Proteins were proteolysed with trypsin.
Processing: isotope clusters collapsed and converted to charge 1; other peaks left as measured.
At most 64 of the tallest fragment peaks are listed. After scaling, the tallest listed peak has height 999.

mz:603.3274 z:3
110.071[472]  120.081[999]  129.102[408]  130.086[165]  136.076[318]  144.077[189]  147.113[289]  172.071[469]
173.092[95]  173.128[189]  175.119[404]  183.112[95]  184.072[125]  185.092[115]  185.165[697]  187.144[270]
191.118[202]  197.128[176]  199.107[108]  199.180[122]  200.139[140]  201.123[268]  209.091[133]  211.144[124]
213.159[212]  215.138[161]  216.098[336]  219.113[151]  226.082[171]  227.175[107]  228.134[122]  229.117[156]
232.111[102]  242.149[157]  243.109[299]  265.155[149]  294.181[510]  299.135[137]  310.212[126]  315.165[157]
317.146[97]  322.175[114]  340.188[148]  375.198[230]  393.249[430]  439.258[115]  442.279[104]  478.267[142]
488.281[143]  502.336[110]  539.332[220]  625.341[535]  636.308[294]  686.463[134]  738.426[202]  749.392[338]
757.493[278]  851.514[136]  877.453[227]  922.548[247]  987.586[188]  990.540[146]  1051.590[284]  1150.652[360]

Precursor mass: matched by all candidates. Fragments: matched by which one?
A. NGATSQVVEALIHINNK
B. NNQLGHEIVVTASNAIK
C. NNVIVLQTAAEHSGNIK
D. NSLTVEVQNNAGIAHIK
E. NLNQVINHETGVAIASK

A; NGATSQVVEALIHINNK. Matches (b and y ions) = 11 for A, 1 for B, 1 for C, 2 for D and 2 for E.

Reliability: 99%
Fragment ions: Imm-H = 110.071 | y1-H2O = 129.102 | y1-NH3 = 130.086 | a2 = 144.077 | y1 = 147.113 | b2 = 172.071 | b3-NH3 = 226.082 | b3 = 243.109 | TSQ-H2O internal = 299.135 | SQV internal = 315.165 | TSQ internal = 317.146 | y3 = 375.198 | y4 = 488.281 | y5 = 625.341 | y6 = 738.426 | y7 = 851.514 | y8 = 922.548 | y9 = 1051.590 | y10 = 1150.652